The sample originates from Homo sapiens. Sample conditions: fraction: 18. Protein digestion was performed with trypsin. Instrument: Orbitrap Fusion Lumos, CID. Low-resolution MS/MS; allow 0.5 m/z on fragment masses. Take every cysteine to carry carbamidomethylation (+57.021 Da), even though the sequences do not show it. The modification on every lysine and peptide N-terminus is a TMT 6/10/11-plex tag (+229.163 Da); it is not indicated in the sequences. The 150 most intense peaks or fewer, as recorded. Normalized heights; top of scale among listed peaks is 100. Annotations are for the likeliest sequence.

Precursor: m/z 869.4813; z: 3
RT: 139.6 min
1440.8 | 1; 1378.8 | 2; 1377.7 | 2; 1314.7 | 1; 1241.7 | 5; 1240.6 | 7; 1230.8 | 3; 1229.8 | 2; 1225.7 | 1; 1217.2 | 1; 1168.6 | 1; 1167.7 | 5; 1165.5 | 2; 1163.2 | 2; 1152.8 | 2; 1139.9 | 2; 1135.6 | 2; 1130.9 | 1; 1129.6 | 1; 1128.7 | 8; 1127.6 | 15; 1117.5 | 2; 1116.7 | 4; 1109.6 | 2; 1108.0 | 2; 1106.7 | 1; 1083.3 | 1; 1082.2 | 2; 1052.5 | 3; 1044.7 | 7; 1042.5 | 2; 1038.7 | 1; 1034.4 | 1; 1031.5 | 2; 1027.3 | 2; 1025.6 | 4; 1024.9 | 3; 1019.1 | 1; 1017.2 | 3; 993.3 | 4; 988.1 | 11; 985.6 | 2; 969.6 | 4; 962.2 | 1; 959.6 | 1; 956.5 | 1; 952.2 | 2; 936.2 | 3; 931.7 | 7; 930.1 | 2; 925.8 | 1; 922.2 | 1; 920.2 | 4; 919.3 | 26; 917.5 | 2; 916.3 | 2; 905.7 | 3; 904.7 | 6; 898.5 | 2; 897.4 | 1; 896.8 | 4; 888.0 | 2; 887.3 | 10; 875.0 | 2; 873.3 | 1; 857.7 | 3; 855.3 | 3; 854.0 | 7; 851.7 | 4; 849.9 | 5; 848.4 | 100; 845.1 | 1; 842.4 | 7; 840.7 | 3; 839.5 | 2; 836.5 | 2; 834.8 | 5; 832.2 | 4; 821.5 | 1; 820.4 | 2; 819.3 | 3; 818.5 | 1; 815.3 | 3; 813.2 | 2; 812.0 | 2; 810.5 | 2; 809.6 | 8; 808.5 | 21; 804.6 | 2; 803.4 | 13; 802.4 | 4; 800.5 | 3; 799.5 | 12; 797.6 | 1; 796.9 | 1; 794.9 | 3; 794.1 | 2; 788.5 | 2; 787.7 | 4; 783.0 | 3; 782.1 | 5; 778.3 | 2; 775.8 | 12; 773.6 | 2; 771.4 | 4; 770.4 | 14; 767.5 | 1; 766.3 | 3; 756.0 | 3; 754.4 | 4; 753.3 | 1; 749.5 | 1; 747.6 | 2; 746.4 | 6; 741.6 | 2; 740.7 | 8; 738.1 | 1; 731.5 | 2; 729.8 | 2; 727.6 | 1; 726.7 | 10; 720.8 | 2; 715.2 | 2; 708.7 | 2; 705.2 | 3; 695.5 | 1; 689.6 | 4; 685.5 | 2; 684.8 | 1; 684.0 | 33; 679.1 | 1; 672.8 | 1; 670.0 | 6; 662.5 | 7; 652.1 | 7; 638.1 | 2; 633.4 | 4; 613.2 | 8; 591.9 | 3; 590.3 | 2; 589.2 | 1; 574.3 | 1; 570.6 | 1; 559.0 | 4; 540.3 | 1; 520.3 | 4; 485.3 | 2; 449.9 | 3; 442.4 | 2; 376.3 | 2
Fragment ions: 684.0 -> b10++ | 919.3 -> b12++ | 1127.6 -> y7+ | 770.4 -> y6+ | 799.5 -> b5+ | 775.8 -> b16+++ | 726.7 -> b15+++ | 1128.7 -> y7+ M+1 | 740.7 -> b11++ | 1240.6 -> y8+ | 1241.7 -> y8+ M+1 | 1116.7 -> b8+ | 689.6 -> y9++ | 969.6 -> b7+ | 771.4 -> y6+ M+1 | 800.5 -> b5+ M+1 | 898.5 -> b6+ | 1377.7 -> y9+ | 1229.8 -> b9+ | 1378.8 -> y9+ M+1 | 1117.5 -> b8+ M+1
Suggested sequence: VILEDVAM(ox)LHIKPDQFTY
Posterior probability: 99%
Alternatives: none found
Theoretical neutral mass: 2605.4231 Da
Error: -0.4 ppm
Share of listed intensity explained: 27%
Protein match: Bifunctional glutamate/proline--tRNA ligase (EPRS1, P07814)
Species: Homo sapiens
Precursor neutral mass: 2605.422 Da